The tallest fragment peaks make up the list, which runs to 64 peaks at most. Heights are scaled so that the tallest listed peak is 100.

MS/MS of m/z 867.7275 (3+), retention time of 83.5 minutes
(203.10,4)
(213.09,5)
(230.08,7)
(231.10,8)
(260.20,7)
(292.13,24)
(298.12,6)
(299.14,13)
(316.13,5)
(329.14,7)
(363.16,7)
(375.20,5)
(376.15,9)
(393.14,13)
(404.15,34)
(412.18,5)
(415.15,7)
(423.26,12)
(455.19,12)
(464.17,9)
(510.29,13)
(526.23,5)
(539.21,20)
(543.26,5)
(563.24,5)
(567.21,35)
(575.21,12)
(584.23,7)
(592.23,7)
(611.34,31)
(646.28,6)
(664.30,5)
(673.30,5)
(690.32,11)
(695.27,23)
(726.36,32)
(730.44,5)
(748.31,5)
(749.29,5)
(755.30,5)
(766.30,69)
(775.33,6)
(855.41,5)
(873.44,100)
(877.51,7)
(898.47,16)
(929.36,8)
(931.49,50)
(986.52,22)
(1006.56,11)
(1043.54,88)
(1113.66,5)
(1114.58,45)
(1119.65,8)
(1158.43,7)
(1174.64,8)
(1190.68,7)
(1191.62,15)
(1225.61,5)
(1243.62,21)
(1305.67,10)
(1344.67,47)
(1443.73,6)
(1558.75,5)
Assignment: [Gln->pyro-Glu]-QEYYQAYNDVTEAGIFDTSYLK
Chance of being right: 99%
Modifications: cyclisation to pyroglutamate on the N-terminus
Molecular formula: C119H165N25O41
Calculated mass: 2600.1595 Da
Mass error: +0.5 ppm
Explained intensity: 72%
Protein: Putative membrane protein (PBR_2390, D8DUB4)
Precursor neutral mass: 2600.161 Da
Residues whose order the peaks leave open: Q1-Y3, L21-K22
Interpreted peaks:
- y7, 873.44
- y9, 1043.54
- b6, 766.30
- y12, 1344.67
- y10, 1114.58
- b4, 567.21
- b3, 404.15
- y6, 726.36
- y5, 611.34
- int(YQ), 292.13
- b5, 695.27
- y8, 986.52
- y11, 1243.62
- a4, 539.21
- y4, 510.29
- int(YND), 393.14
- int(YYQ), 455.19
- y3, 423.26
- a3, 376.15
- b7, 929.36
- int(TE), 231.10
- y2, 260.20
- int(NDV), 329.14
- int(ND), 230.08
- int(EYYQ), 584.23
- b9, 1158.43
- int(YQA), 363.16
- y13, 1443.73
- y11-H2O, 1225.61
- a2, 213.09
- y14, 1558.75
- int(TE-CO), 203.10

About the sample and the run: Sample source (organism): Segatella baroniae B14. Proteins were proteolysed with trypsin. Tandem mass spectra were obtained on Q Exactive HF by means of HCD fragmentation.